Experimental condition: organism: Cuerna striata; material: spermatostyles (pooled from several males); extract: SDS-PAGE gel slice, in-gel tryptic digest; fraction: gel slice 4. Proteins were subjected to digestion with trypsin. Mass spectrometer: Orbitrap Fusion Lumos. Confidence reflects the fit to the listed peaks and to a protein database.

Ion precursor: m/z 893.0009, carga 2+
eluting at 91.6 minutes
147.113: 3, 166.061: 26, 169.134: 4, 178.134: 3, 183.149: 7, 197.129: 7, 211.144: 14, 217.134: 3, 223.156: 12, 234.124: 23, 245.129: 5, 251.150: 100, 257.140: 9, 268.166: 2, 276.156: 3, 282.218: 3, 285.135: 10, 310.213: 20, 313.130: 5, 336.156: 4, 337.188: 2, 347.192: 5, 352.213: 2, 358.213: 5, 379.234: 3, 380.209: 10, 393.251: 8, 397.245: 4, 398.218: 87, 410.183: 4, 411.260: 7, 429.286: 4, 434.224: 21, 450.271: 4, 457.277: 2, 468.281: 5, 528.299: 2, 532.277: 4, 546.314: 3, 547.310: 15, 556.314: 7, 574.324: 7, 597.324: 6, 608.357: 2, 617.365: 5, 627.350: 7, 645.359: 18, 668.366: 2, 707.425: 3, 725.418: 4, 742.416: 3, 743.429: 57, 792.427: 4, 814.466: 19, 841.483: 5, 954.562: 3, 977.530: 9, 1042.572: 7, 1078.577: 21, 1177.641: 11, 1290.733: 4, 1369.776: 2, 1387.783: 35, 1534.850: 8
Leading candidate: IHFPLVTYAPVISAEK
Assignment confidence: near certain
Modified residues: none
Elemental formula: C86H133N19O22
Calculated monoisotopic mass: 1783.9873 Da
Precursor mass error: -0.0 ppm
Precursor neutral mass: 1783.987 Da
Fragment assignments: 251.150: b2 | 398.218: b3 | 743.429: y7 | 1387.783: y13 | 1078.577: y10 | 434.224: y4 | 310.213: int PLV | 814.466: y8 | 645.359: int PLVTYA | 547.310: y5 | 211.144: int PL | 223.156: a2 | 1177.641: y11 | 380.209: b3-H2O | 285.135: int HF | 977.530: y9 | 257.140: int HF-CO | 1534.850: y14 | 197.129: int PV | 411.260: int PLVT | 574.324: int PLVTY | 183.149: int PL-CO | 1042.572: b9 | 597.324: int PVISAE | 358.213: int FPL | 347.192: y3 | 468.281: int PVISA | 245.129: int FP | 725.418: y7-H2O | 169.134: int PV-CO | 1290.733: y12 | 336.156: int TYA | 397.245: int PVIS | 707.425: b6 | 276.156: y2 | 217.134: int FP-CO | 147.113: y1 | 608.357: b5 | 457.277: int FPLV | 268.166: int APV | 1369.776: y13-H2O